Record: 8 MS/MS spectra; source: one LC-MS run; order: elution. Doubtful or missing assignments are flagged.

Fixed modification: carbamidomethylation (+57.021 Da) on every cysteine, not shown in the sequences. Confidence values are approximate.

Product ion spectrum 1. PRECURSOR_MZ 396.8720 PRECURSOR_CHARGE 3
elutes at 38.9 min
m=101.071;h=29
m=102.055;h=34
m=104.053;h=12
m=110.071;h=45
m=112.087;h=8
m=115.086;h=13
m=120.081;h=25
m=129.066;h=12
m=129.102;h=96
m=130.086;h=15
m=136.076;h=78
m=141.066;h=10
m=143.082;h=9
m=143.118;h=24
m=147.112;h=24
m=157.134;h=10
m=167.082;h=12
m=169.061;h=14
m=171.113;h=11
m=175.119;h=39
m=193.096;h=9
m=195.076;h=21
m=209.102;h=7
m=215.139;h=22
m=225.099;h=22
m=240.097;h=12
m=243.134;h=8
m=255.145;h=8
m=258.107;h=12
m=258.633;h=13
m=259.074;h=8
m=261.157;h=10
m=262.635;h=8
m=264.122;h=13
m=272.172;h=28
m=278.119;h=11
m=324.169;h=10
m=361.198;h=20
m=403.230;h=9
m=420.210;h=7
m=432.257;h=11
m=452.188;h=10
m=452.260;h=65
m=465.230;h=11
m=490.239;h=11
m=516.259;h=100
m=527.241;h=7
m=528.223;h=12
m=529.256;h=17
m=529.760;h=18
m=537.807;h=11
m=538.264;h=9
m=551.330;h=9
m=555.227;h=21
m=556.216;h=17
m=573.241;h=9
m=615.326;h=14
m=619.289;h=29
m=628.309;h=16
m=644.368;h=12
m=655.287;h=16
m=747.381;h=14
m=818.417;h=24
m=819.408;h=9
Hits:
  IEQAKEEWR | 99%
PTMs: none; Precursor mass error: +0.6 ppm; Explained intensity: 24%; Observed mass: 1187.594 Da
Explained peaks:
m=101.071;h=29 imm Q
m=102.055;h=34 imm E
m=104.053;h=12 n/a
m=110.071;h=45 n/a
m=112.087;h=8 imm R-NH3
m=115.086;h=13 n/a
m=120.081;h=25 n/a
m=129.066;h=12 n/a
m=129.102;h=96 n/a
m=130.086;h=15 n/a
m=136.076;h=78 n/a
m=141.066;h=10 n/a
m=143.082;h=9 n/a
m=143.118;h=24 n/a
m=147.112;h=24 n/a
m=157.134;h=10 n/a
m=167.082;h=12 n/a
m=169.061;h=14 n/a
m=171.113;h=11 n/a
m=175.119;h=39 y1
m=193.096;h=9 n/a
m=195.076;h=21 n/a
m=209.102;h=7 n/a
m=215.139;h=22 a2
m=225.099;h=22 n/a
m=240.097;h=12 n/a
m=243.134;h=8 b2
m=255.145;h=8 n/a
m=258.107;h=12 n/a
m=258.633;h=13 n/a
m=259.074;h=8 n/a
m=261.157;h=10 n/a
m=262.635;h=8 n/a
m=264.122;h=13 n/a
m=272.172;h=28 n/a
m=278.119;h=11 n/a
m=324.169;h=10 n/a
m=361.198;h=20 y2
m=403.230;h=9 n/a
m=420.210;h=7 n/a
m=432.257;h=11 n/a
m=452.188;h=10 n/a
m=452.260;h=65 n/a
m=465.230;h=11 y7-NH3²⁺
m=490.239;h=11 y3
m=516.259;h=100 n/a
m=527.241;h=7 n/a
m=528.223;h=12 n/a
m=529.256;h=17 y8-H2O²⁺
m=529.760;h=18 y8-H2O²⁺+i
m=537.807;h=11 n/a
m=538.264;h=9 y8²⁺
m=551.330;h=9 n/a
m=555.227;h=21 n/a
m=556.216;h=17 n/a
m=573.241;h=9 n/a
m=615.326;h=14 n/a
m=619.289;h=29 y4
m=628.309;h=16 n/a
m=644.368;h=12 n/a
m=655.287;h=16 n/a
m=747.381;h=14 y5
m=818.417;h=24 y6
m=819.408;h=9 n/a

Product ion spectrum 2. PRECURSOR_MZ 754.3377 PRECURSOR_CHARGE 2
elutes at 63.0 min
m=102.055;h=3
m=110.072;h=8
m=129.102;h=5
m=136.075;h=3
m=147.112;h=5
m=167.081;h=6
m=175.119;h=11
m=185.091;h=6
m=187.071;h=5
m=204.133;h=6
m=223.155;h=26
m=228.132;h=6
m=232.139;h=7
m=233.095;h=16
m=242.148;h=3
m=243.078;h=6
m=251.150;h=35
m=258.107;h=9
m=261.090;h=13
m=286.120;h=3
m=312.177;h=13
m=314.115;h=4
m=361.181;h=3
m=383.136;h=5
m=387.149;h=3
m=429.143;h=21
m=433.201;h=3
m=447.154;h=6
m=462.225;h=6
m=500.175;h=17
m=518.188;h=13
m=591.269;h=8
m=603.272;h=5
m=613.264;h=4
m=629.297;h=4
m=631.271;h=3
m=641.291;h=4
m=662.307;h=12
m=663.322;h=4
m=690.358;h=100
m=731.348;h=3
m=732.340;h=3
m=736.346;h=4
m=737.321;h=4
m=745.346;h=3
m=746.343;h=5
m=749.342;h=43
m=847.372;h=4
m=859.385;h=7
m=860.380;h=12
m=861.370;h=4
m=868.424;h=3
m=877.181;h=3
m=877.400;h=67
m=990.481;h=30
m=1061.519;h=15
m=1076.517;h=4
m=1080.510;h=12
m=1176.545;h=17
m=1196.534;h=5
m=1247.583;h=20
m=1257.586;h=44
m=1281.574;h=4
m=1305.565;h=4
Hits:
  EMADAIQSAETEGR | 99%
PTMs: none; Precursor mass error: -0.8 ppm; Explained intensity: 52%; Observed mass: 1506.661 Da
Explained peaks:
m=102.055;h=3 a1
m=110.072;h=8 n/a
m=129.102;h=5 n/a
m=136.075;h=3 n/a
m=147.112;h=5 n/a
m=167.081;h=6 n/a
m=175.119;h=11 y1
m=185.091;h=6 n/a
m=187.071;h=5 int AD
m=204.133;h=6 n/a
m=223.155;h=26 n/a
m=228.132;h=6 n/a
m=232.139;h=7 y2
m=233.095;h=16 a2
m=242.148;h=3 int IQ
m=243.078;h=6 b2-H2O
m=251.150;h=35 n/a
m=258.107;h=9 int ADA
m=261.090;h=13 b2
m=286.120;h=3 n/a
m=312.177;h=13 n/a
m=314.115;h=4 b3-H2O
m=361.181;h=3 y3
m=383.136;h=5 n/a
m=387.149;h=3 n/a
m=429.143;h=21 b4-H2O
m=433.201;h=3 n/a
m=447.154;h=6 b4
m=462.225;h=6 y4
m=500.175;h=17 b5-H2O
m=518.188;h=13 b5
m=591.269;h=8 y5
m=603.272;h=5 n/a
m=613.264;h=4 b6-H2O
m=629.297;h=4 n/a
m=631.271;h=3 b6
m=641.291;h=4 n/a
m=662.307;h=12 y6
m=663.322;h=4 n/a
m=690.358;h=100 n/a
m=731.348;h=3 n/a
m=732.340;h=3 n/a
m=736.346;h=4 n/a
m=737.321;h=4 n/a
m=745.346;h=3 n/a
m=746.343;h=5 n/a
m=749.342;h=43 y7
m=847.372;h=4 n/a
m=859.385;h=7 y8-H2O
m=860.380;h=12 y8-NH3
m=861.370;h=4 n/a
m=868.424;h=3 n/a
m=877.181;h=3 n/a
m=877.400;h=67 y8
m=990.481;h=30 y9
m=1061.519;h=15 y10
m=1076.517;h=4 n/a
m=1080.510;h=12 n/a
m=1176.545;h=17 y11
m=1196.534;h=5 n/a
m=1247.583;h=20 y12
m=1257.586;h=44 n/a
m=1281.574;h=4 n/a
m=1305.565;h=4 n/a

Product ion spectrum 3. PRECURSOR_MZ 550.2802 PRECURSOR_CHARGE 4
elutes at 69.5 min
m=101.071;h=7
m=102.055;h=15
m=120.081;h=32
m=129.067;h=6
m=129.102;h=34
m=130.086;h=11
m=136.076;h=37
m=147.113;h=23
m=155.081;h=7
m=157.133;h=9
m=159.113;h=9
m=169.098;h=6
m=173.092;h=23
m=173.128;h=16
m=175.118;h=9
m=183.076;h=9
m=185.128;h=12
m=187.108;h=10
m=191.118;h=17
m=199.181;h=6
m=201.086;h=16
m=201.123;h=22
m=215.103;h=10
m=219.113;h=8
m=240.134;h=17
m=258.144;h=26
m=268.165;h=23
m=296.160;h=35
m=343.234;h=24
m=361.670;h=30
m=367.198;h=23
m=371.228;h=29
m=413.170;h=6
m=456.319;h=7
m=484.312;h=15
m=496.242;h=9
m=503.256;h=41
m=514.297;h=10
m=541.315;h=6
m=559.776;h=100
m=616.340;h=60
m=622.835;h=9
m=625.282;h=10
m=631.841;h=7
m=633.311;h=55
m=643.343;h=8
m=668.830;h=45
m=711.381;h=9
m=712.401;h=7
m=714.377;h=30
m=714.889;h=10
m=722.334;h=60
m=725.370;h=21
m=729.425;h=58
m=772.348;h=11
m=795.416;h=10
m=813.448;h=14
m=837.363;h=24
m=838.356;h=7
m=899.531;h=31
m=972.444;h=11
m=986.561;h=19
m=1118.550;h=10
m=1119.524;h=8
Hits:
  KLKDNIYSVGGSVDPEDAYK | 90%
PTMs: none; Precursor mass error: +0.6 ppm; Explained intensity: 21%; Observed mass: 2197.092 Da
Explained peaks:
m=101.071;h=7 n/a
m=102.055;h=15 imm E
m=120.081;h=32 n/a
m=129.067;h=6 n/a
m=129.102;h=34 y1-H2O
m=130.086;h=11 y1-NH3
m=136.076;h=37 imm Y
m=147.113;h=23 y1
m=155.081;h=7 n/a
m=157.133;h=9 n/a
m=159.113;h=9 n/a
m=169.098;h=6 n/a
m=173.092;h=23 n/a
m=173.128;h=16 n/a
m=175.118;h=9 n/a
m=183.076;h=9 n/a
m=185.128;h=12 n/a
m=187.108;h=10 n/a
m=191.118;h=17 n/a
m=199.181;h=6 n/a
m=201.086;h=16 n/a
m=201.123;h=22 n/a
m=215.103;h=10 n/a
m=219.113;h=8 n/a
m=240.134;h=17 n/a
m=258.144;h=26 n/a
m=268.165;h=23 n/a
m=296.160;h=35 n/a
m=343.234;h=24 n/a
m=361.670;h=30 y6²⁺
m=367.198;h=23 n/a
m=371.228;h=29 n/a
m=413.170;h=6 n/a
m=456.319;h=7 n/a
m=484.312;h=15 n/a
m=496.242;h=9 y4
m=503.256;h=41 n/a
m=514.297;h=10 n/a
m=541.315;h=6 n/a
m=559.776;h=100 n/a
m=616.340;h=60 n/a
m=622.835;h=9 b12-H2O²⁺
m=625.282;h=10 y5
m=631.841;h=7 b12²⁺
m=633.311;h=55 n/a
m=643.343;h=8 n/a
m=668.830;h=45 n/a
m=711.381;h=9 n/a
m=712.401;h=7 n/a
m=714.377;h=30 n/a
m=714.889;h=10 n/a
m=722.334;h=60 y6
m=725.370;h=21 n/a
m=729.425;h=58 n/a
m=772.348;h=11 n/a
m=795.416;h=10 n/a
m=813.448;h=14 n/a
m=837.363;h=24 y7
m=838.356;h=7 n/a
m=899.531;h=31 n/a
m=972.444;h=11 n/a
m=986.561;h=19 n/a
m=1118.550;h=10 n/a
m=1119.524;h=8 n/a
Probable co-eluting peptide: LSGLIIGQNGK/2 at m/z 550.33, with 201.123 (b2); 258.144 (b3); 371.228 (b4); 484.312 (b5); 503.256 (y5); 616.340 (y6); 729.425 (y7); 899.531 (y9); 986.561 (y10)

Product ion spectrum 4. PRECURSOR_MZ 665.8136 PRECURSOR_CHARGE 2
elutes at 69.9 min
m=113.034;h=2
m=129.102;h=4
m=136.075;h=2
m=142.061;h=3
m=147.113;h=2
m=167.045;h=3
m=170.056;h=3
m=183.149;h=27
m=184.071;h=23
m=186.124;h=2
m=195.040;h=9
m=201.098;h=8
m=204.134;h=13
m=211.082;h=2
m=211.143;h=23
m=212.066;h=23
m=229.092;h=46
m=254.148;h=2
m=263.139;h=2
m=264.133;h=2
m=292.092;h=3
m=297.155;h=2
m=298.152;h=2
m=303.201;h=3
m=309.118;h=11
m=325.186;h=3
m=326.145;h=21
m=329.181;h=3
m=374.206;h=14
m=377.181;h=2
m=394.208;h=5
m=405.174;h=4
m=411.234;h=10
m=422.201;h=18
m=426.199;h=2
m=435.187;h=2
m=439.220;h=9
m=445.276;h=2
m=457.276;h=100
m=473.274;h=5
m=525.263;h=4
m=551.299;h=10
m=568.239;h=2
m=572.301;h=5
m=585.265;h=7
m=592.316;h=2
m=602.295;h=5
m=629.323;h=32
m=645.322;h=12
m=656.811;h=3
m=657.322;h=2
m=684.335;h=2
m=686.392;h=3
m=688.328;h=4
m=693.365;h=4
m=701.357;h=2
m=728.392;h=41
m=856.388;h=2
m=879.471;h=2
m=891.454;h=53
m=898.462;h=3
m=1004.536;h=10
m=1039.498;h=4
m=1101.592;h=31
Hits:
  QYCSVTFNVGR | 90%
PTMs: only the fixed ones; Precursor mass error: -0.7 ppm; Explained intensity: 3%; Observed mass: 1329.613 Da
Explained peaks:
m=113.034;h=2 n/a
m=129.102;h=4 n/a
m=136.075;h=2 imm Y
m=142.061;h=3 n/a
m=147.113;h=2 n/a
m=167.045;h=3 n/a
m=170.056;h=3 n/a
m=183.149;h=27 n/a
m=184.071;h=23 n/a
m=186.124;h=2 n/a
m=195.040;h=9 n/a
m=201.098;h=8 n/a
m=204.134;h=13 n/a
m=211.082;h=2 n/a
m=211.143;h=23 n/a
m=212.066;h=23 n/a
m=229.092;h=46 n/a
m=254.148;h=2 n/a
m=263.139;h=2 n/a
m=264.133;h=2 a2
m=292.092;h=3 n/a
m=297.155;h=2 n/a
m=298.152;h=2 n/a
m=303.201;h=3 n/a
m=309.118;h=11 n/a
m=325.186;h=3 n/a
m=326.145;h=21 n/a
m=329.181;h=3 n/a
m=374.206;h=14 n/a
m=377.181;h=2 n/a
m=394.208;h=5 n/a
m=405.174;h=4 n/a
m=411.234;h=10 n/a
m=422.201;h=18 n/a
m=426.199;h=2 n/a
m=435.187;h=2 n/a
m=439.220;h=9 n/a
m=445.276;h=2 n/a
m=457.276;h=100 n/a
m=473.274;h=5 n/a
m=525.263;h=4 n/a
m=551.299;h=10 n/a
m=568.239;h=2 n/a
m=572.301;h=5 n/a
m=585.265;h=7 n/a
m=592.316;h=2 y5
m=602.295;h=5 n/a
m=629.323;h=32 n/a
m=645.322;h=12 n/a
m=656.811;h=3 prec-H2O²⁺
m=657.322;h=2 n/a
m=684.335;h=2 n/a
m=686.392;h=3 n/a
m=688.328;h=4 n/a
m=693.365;h=4 y6
m=701.357;h=2 n/a
m=728.392;h=41 n/a
m=856.388;h=2 n/a
m=879.471;h=2 y8
m=891.454;h=53 n/a
m=898.462;h=3 n/a
m=1004.536;h=10 n/a
m=1039.498;h=4 y9
m=1101.592;h=31 n/a
Probable co-eluting peptide: NNPLYVGDPGVGK/2 at m/z 665.34, with 147.113 (y1); 204.134 (y2); 229.092 (b2); 303.201 (y3); 326.145 (b3); 457.276 (y5); 572.301 (y6); 602.295 (b5); 629.323 (y7); 701.357 (b6); 728.392 (y8); 891.454 (y9); 1004.536 (y10); 1101.592 (y11)

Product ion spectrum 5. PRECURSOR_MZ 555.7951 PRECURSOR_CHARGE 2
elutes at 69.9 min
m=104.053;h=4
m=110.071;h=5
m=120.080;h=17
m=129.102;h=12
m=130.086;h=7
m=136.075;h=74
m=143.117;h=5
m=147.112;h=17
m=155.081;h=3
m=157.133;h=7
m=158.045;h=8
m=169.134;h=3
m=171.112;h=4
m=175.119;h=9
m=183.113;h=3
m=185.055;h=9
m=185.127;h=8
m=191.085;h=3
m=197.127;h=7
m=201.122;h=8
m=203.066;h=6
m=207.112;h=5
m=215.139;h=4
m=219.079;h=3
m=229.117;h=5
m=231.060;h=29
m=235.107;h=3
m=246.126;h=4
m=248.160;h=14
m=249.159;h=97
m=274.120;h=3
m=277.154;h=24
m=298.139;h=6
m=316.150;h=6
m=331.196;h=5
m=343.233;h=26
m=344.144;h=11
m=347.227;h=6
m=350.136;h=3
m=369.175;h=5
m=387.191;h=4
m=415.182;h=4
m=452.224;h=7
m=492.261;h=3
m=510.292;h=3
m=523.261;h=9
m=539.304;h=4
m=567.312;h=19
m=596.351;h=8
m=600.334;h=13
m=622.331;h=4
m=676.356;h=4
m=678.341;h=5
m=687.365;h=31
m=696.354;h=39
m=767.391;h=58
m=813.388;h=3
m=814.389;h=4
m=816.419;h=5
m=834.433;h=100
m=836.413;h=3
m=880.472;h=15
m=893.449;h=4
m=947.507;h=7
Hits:
  YIFSGAEPVK | 99%
PTMs: none; Precursor mass error: -0.1 ppm; Explained intensity: 54%; Observed mass: 1109.576 Da
Explained peaks:
m=104.053;h=4 n/a
m=110.071;h=5 n/a
m=120.080;h=17 imm F
m=129.102;h=12 y1-H2O
m=130.086;h=7 y1-NH3
m=136.075;h=74 imm Y
m=143.117;h=5 n/a
m=147.112;h=17 y1
m=155.081;h=3 n/a
m=157.133;h=7 n/a
m=158.045;h=8 n/a
m=169.134;h=3 int PV-CO
m=171.112;h=4 n/a
m=175.119;h=9 n/a
m=183.113;h=3 n/a
m=185.055;h=9 n/a
m=185.127;h=8 n/a
m=191.085;h=3 n/a
m=197.127;h=7 int PV
m=201.122;h=8 n/a
m=203.066;h=6 n/a
m=207.112;h=5 int FS-CO
m=215.139;h=4 n/a
m=219.079;h=3 n/a
m=229.117;h=5 n/a
m=231.060;h=29 n/a
m=235.107;h=3 int FS
m=246.126;h=4 n/a
m=248.160;h=14 n/a
m=249.159;h=97 a2
m=274.120;h=3 n/a
m=277.154;h=24 b2
m=298.139;h=6 int AEP
m=316.150;h=6 n/a
m=331.196;h=5 n/a
m=343.233;h=26 y3
m=344.144;h=11 n/a
m=347.227;h=6 n/a
m=350.136;h=3 n/a
m=369.175;h=5 n/a
m=387.191;h=4 n/a
m=415.182;h=4 n/a
m=452.224;h=7 n/a
m=492.261;h=3 n/a
m=510.292;h=3 n/a
m=523.261;h=9 n/a
m=539.304;h=4 n/a
m=567.312;h=19 n/a
m=596.351;h=8 n/a
m=600.334;h=13 y6
m=622.331;h=4 n/a
m=676.356;h=4 n/a
m=678.341;h=5 n/a
m=687.365;h=31 y7
m=696.354;h=39 n/a
m=767.391;h=58 n/a
m=813.388;h=3 n/a
m=814.389;h=4 n/a
m=816.419;h=5 y8-H2O
m=834.433;h=100 y8
m=836.413;h=3 n/a
m=880.472;h=15 n/a
m=893.449;h=4 n/a
m=947.507;h=7 n/a

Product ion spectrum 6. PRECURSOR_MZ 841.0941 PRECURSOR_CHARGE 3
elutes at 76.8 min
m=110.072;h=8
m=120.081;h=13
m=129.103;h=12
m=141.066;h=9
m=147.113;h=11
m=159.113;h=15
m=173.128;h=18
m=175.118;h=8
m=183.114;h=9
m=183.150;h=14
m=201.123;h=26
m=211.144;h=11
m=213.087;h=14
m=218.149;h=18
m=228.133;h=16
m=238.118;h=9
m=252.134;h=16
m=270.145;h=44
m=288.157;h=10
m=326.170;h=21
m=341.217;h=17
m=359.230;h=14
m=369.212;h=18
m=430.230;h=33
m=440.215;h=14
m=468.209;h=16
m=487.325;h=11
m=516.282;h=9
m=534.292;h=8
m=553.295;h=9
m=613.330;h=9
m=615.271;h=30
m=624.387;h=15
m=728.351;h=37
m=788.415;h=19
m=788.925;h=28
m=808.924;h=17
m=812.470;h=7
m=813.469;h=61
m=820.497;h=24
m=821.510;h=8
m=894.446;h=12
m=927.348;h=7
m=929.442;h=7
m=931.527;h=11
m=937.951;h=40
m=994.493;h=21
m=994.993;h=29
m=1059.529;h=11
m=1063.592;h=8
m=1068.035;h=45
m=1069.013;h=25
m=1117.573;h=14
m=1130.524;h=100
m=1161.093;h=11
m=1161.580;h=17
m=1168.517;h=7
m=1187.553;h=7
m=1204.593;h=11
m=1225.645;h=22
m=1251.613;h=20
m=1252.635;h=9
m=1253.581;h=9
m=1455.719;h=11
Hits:
  LSSVFLSNTNHEEDQPVHLQVK | 99%
PTMs: none; Precursor mass error: -0.2 ppm; Explained intensity: 42%; Observed mass: 2520.260 Da
Explained peaks:
m=110.072;h=8 imm H
m=120.081;h=13 imm F
m=129.103;h=12 y1-H2O
m=141.066;h=9 n/a
m=147.113;h=11 y1
m=159.113;h=15 n/a
m=173.128;h=18 a2
m=175.118;h=8 n/a
m=183.114;h=9 b2-H2O
m=183.150;h=14 n/a
m=201.123;h=26 b2
m=211.144;h=11 n/a
m=213.087;h=14 n/a
m=218.149;h=18 n/a
m=228.133;h=16 n/a
m=238.118;h=9 n/a
m=252.134;h=16 n/a
m=270.145;h=44 b3-H2O
m=288.157;h=10 b3
m=326.170;h=21 n/a
m=341.217;h=17 int LQV
m=359.230;h=14 n/a
m=369.212;h=18 b4-H2O
m=430.230;h=33 n/a
m=440.215;h=14 int DQPV
m=468.209;h=16 n/a
m=487.325;h=11 y4
m=516.282;h=9 b5-H2O
m=534.292;h=8 b5
m=553.295;h=9 n/a
m=613.330;h=9 n/a
m=615.271;h=30 n/a
m=624.387;h=15 y5
m=728.351;h=37 n/a
m=788.415;h=19 n/a
m=788.925;h=28 n/a
m=808.924;h=17 n/a
m=812.470;h=7 n/a
m=813.469;h=61 n/a
m=820.497;h=24 y7
m=821.510;h=8 n/a
m=894.446;h=12 y15²⁺
m=927.348;h=7 n/a
m=929.442;h=7 y16-NH3²⁺
m=931.527;h=11 y8-NH3
m=937.951;h=40 y16²⁺
m=994.493;h=21 y17²⁺
m=994.993;h=29 y17²⁺+i
m=1059.529;h=11 y18-NH3²⁺
m=1063.592;h=8 y9
m=1068.035;h=45 y18²⁺
m=1069.013;h=25 n/a
m=1117.573;h=14 y19²⁺
m=1130.524;h=100 n/a
m=1161.093;h=11 y20²⁺
m=1161.580;h=17 n/a
m=1168.517;h=7 n/a
m=1187.553;h=7 n/a
m=1204.593;h=11 y21²⁺
m=1225.645;h=22 n/a
m=1251.613;h=20 n/a
m=1252.635;h=9 n/a
m=1253.581;h=9 n/a
m=1455.719;h=11 n/a

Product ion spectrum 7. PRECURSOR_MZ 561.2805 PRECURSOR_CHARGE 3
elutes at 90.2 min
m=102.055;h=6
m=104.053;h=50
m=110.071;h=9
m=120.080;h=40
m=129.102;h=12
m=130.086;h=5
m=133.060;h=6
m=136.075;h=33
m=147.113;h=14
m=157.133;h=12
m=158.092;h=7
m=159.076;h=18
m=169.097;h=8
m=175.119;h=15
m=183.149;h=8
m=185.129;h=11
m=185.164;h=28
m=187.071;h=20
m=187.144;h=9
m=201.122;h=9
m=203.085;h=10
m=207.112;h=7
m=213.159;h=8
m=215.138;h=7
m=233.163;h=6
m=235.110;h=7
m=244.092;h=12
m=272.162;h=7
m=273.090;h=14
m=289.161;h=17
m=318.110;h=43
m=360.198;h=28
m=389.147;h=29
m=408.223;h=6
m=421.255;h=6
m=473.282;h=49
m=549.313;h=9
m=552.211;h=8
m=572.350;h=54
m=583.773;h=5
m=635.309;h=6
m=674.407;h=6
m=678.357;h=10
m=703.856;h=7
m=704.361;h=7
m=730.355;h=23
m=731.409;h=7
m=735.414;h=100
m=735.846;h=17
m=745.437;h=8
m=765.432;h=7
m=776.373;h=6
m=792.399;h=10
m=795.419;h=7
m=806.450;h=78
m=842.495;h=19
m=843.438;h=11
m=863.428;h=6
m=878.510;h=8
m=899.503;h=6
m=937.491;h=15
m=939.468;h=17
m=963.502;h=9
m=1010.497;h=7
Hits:
  TGLVSCTPAGAM(ox)VFVR | 90%
PTMs: oxidation on M12; Precursor mass error: -7.8 ppm; Explained intensity: 16%; Observed mass: 1680.820 Da
Explained peaks:
m=102.055;h=6 n/a
m=104.053;h=50 imm M
m=110.071;h=9 n/a
m=120.080;h=40 imm F
m=129.102;h=12 n/a
m=130.086;h=5 n/a
m=133.060;h=6 n/a
m=136.075;h=33 n/a
m=147.113;h=14 n/a
m=157.133;h=12 n/a
m=158.092;h=7 y1-NH3
m=159.076;h=18 b2
m=169.097;h=8 n/a
m=175.119;h=15 y1
m=183.149;h=8 n/a
m=185.129;h=11 n/a
m=185.164;h=28 n/a
m=187.071;h=20 n/a
m=187.144;h=9 n/a
m=201.122;h=9 n/a
m=203.085;h=10 n/a
m=207.112;h=7 n/a
m=213.159;h=8 n/a
m=215.138;h=7 n/a
m=233.163;h=6 n/a
m=235.110;h=7 n/a
m=244.092;h=12 n/a
m=272.162;h=7 b3
m=273.090;h=14 n/a
m=289.161;h=17 n/a
m=318.110;h=43 n/a
m=360.198;h=28 n/a
m=389.147;h=29 n/a
m=408.223;h=6 n/a
m=421.255;h=6 y3
m=473.282;h=49 n/a
m=549.313;h=9 n/a
m=552.211;h=8 n/a
m=572.350;h=54 n/a
m=583.773;h=5 n/a
m=635.309;h=6 n/a
m=674.407;h=6 n/a
m=678.357;h=10 n/a
m=703.856;h=7 n/a
m=704.361;h=7 n/a
m=730.355;h=23 n/a
m=731.409;h=7 n/a
m=735.414;h=100 n/a
m=735.846;h=17 n/a
m=745.437;h=8 n/a
m=765.432;h=7 n/a
m=776.373;h=6 n/a
m=792.399;h=10 n/a
m=795.419;h=7 y7
m=806.450;h=78 n/a
m=842.495;h=19 n/a
m=843.438;h=11 n/a
m=863.428;h=6 n/a
m=878.510;h=8 n/a
m=899.503;h=6 y9-CH4SO
m=937.491;h=15 n/a
m=939.468;h=17 n/a
m=963.502;h=9 y9
m=1010.497;h=7 n/a
Probable co-eluting peptide: DAMAYVLAGGR/2 at m/z 562.28, with 187.071 (b2); 289.161 (y3); 318.110 (b3); 360.198 (y4); 389.147 (b4); 473.282 (y5); 552.211 (b5); 572.350 (y6); 735.414 (y7); 806.450 (y8); 937.491 (y9)

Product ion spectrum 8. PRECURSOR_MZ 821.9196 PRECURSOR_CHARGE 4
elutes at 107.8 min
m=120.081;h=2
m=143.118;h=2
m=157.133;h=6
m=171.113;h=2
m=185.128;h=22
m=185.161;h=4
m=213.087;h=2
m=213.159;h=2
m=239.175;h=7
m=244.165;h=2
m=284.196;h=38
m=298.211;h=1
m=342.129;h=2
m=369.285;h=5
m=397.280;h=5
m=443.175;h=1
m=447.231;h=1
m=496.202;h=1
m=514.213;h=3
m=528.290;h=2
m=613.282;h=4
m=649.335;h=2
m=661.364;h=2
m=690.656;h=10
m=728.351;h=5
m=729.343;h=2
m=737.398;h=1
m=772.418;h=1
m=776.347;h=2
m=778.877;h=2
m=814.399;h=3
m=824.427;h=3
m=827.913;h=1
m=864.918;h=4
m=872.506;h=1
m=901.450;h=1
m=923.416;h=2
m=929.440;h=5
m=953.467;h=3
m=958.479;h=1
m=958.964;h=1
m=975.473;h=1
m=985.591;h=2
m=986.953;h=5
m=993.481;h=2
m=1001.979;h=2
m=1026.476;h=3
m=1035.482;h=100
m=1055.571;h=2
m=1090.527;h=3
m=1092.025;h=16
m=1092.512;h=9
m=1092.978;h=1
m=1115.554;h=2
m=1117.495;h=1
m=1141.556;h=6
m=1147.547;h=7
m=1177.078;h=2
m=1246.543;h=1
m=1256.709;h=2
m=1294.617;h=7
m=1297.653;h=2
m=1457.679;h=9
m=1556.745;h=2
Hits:
  TGAATEHSYRPALEGLFNSLNPSVTAINEPK | 60%
Observed mass: 3283.649 Da
Explained peaks:
m=120.081;h=2 imm F
m=143.118;h=2 n/a
m=157.133;h=6 n/a
m=171.113;h=2 n/a
m=185.128;h=22 n/a
m=185.161;h=4 n/a
m=213.087;h=2 n/a
m=213.159;h=2 n/a
m=239.175;h=7 n/a
m=244.165;h=2 y2
m=284.196;h=38 n/a
m=298.211;h=1 n/a
m=342.129;h=2 n/a
m=369.285;h=5 n/a
m=397.280;h=5 n/a
m=443.175;h=1 n/a
m=447.231;h=1 n/a
m=496.202;h=1 n/a
m=514.213;h=3 n/a
m=528.290;h=2 y10²⁺
m=613.282;h=4 b12-NH3²⁺
m=649.335;h=2 n/a
m=661.364;h=2 n/a
m=690.656;h=10 n/a
m=728.351;h=5 n/a
m=729.343;h=2 n/a
m=737.398;h=1 n/a
m=772.418;h=1 y7
m=776.347;h=2 n/a
m=778.877;h=2 n/a
m=814.399;h=3 n/a
m=824.427;h=3 n/a
m=827.913;h=1 b16²⁺
m=864.918;h=4 n/a
m=872.506;h=1 n/a
m=901.450;h=1 b17²⁺
m=923.416;h=2 n/a
m=929.440;h=5 n/a
m=953.467;h=3 n/a
m=958.479;h=1 b18²⁺
m=958.964;h=1 n/a
m=975.473;h=1 n/a
m=985.591;h=2 n/a
m=986.953;h=5 n/a
m=993.481;h=2 b19-NH3²⁺
m=1001.979;h=2 b19²⁺
m=1026.476;h=3 n/a
m=1035.482;h=100 n/a
m=1055.571;h=2 y10
m=1090.527;h=3 n/a
m=1092.025;h=16 n/a
m=1092.512;h=9 n/a
m=1092.978;h=1 n/a
m=1115.554;h=2 b21²⁺
m=1117.495;h=1 n/a
m=1141.556;h=6 n/a
m=1147.547;h=7 n/a
m=1177.078;h=2 n/a
m=1246.543;h=1 n/a
m=1256.709;h=2 n/a
m=1294.617;h=7 n/a
m=1297.653;h=2 n/a
m=1457.679;h=9 n/a
m=1556.745;h=2 n/a

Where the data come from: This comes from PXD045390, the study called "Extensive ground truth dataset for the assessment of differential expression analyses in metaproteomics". The proteins had been digested by trypsin. Fragment spectra were generated by HCD and measured on Orbitrap Exploris 480.